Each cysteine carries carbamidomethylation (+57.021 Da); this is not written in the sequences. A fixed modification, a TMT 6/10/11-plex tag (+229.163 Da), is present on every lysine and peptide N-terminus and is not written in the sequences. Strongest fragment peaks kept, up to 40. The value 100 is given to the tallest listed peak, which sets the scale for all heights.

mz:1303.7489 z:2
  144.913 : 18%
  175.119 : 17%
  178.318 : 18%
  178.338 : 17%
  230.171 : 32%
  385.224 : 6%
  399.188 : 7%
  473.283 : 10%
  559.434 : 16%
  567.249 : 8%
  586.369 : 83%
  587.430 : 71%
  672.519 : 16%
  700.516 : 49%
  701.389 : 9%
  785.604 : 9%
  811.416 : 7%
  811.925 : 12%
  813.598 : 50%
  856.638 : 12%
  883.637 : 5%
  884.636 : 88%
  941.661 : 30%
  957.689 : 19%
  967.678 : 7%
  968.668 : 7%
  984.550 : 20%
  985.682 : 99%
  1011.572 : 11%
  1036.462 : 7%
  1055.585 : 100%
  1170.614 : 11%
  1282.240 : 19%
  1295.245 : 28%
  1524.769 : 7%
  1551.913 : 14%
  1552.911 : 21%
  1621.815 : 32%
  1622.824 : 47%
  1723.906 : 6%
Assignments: y(1) 175.119, y(4) 473.283, y(5) 586.369, y(6) 701.389, y(9) 984.550, y(10) 1055.585, y(11) 1170.614, y(14) 1524.769, y(15) 1621.815, y(15) 2+ 811.416, b(1) 587.430, b(2) 700.516, b(3) 813.598, b(4) 884.636, b(5) 985.682, b(10) 1551.913, y(3)-NH3 385.224, b(5)-H2O 967.678, a(1) 559.434, a(2) 672.519, a(3) 785.604, a(4) 856.638, a(5) 957.689, precursor-NH3 2+ 1295.245, int. PSVD 399.188, cleaved tag 230.171, y(15) 2+ isotope 811.925, b(10) isotope 1552.911, y(15) isotope 1622.824
Best hit: KILATPPQEDAPSVDIANIR
Estimated probability: 99%
Molecular formula: C110[13C]8H198N28[15N]2O35 | Calculated mass: 2605.4845 Da | Explained intensity: 86% | Bonds covered: 13 of 19 | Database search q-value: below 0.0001 | Source protein: Transketolase (TKT, P29401) | Position in protein: 283-302 | Taxon: Homo sapiens | Precursor neutral mass: 2605.483 Da

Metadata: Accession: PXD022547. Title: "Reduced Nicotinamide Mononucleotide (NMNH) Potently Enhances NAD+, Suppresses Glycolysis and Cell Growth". The sample was sourced from Homo sapiens. The sample: material: cultured cells. The digestion used trypsin. How were the spectra acquired? On Orbitrap Fusion Lumos, using HCD.